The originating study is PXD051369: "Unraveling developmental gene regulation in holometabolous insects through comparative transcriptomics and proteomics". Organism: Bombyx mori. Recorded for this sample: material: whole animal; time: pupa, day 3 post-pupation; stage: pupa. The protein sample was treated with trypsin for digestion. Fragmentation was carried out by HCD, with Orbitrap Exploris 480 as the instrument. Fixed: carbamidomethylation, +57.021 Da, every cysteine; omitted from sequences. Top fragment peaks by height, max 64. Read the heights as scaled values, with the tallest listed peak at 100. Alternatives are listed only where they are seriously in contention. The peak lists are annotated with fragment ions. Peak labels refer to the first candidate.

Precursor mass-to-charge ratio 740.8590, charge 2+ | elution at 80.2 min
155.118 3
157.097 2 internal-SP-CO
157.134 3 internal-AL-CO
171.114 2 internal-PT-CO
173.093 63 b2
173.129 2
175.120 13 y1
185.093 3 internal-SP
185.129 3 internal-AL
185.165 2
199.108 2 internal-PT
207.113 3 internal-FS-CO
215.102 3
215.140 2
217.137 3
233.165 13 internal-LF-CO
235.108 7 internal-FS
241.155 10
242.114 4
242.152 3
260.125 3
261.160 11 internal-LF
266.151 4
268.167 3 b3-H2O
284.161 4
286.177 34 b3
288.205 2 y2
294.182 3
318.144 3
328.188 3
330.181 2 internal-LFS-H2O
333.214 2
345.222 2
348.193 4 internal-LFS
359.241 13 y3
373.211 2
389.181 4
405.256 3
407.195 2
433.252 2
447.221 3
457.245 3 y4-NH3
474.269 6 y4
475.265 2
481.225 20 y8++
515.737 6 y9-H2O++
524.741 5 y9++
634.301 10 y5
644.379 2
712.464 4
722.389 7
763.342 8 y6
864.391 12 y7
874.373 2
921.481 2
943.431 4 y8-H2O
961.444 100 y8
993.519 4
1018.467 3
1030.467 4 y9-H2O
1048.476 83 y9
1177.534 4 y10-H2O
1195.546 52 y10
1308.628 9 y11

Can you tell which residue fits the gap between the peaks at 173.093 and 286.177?
With a residue mass of 113.084, leucine or isoleucine (L/I) matches the gap of 113.084.

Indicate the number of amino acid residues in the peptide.
The peptide is 13 residues long.

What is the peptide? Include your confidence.
* TALFSPTECDALR, probability 0.99

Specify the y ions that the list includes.
y1, y2, y3, y4, y5, y6, y7, y8, y9, y10 and y11.

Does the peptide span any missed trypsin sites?
It has none.

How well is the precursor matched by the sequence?
Calc. m/z 740.8587, error +0.5 ppm.